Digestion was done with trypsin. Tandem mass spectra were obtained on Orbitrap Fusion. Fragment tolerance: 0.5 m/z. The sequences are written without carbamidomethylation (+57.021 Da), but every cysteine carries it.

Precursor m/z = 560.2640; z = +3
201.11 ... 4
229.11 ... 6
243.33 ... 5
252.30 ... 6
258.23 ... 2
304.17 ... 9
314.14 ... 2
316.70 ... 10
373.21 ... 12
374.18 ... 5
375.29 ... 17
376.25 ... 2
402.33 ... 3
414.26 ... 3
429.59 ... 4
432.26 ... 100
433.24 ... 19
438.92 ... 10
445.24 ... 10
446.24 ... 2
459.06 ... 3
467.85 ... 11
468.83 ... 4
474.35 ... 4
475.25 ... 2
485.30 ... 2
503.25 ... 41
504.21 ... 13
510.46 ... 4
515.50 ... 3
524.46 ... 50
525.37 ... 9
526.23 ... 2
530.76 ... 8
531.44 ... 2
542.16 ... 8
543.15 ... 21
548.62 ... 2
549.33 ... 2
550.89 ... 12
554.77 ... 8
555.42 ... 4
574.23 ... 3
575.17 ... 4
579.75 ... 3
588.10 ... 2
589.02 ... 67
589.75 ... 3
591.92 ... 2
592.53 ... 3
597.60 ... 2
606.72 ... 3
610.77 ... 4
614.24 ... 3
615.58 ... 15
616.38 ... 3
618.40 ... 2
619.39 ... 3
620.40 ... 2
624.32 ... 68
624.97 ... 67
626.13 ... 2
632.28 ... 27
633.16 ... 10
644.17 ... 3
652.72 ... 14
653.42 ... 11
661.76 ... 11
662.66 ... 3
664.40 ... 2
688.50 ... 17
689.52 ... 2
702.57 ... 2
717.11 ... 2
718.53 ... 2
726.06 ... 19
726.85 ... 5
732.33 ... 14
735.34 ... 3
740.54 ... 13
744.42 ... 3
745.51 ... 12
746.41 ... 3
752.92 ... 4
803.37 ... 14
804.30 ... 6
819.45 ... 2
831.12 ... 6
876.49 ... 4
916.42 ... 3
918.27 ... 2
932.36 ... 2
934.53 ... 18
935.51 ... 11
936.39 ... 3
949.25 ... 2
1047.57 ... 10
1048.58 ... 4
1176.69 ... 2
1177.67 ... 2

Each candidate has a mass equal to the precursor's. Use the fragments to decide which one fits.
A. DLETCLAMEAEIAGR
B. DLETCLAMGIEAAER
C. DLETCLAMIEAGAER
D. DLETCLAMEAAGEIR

The peptide is DLETCLAMIEAGAER (C).

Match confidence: 0.99
Interpreted peaks:
  304.17 y2
  375.29 y3
  432.26 y4
  503.25 y5
  632.28 y6
  316.70 y6++
  745.51 y7
  373.21 y7++
  876.49 y8
  438.92 y8++
  474.35 y9++
  530.76 y10++
  610.77 y11++
  661.76 y12++
  726.06 y13++
  229.11 b2
  619.39 b5
  732.33 b6
  803.37 b7
  402.33 b7++
  934.53 b8
  467.85 b8++
  1047.57 b9
  524.46 b9++
  589.02 b10++
  624.32 b11++
  688.50 b13++
  752.92 b14++
  414.26 y4-H2O
  916.42 b8-H2O
  615.58 b11-H2O++
  201.11 a2
  376.25 y3 M+1
  433.24 y4 M+1
  504.21 y5 M+1
  633.16 y6 M+1
  746.41 y7 M+1
  804.30 b7 M+1
  935.51 b8 M+1
  1048.58 b9 M+1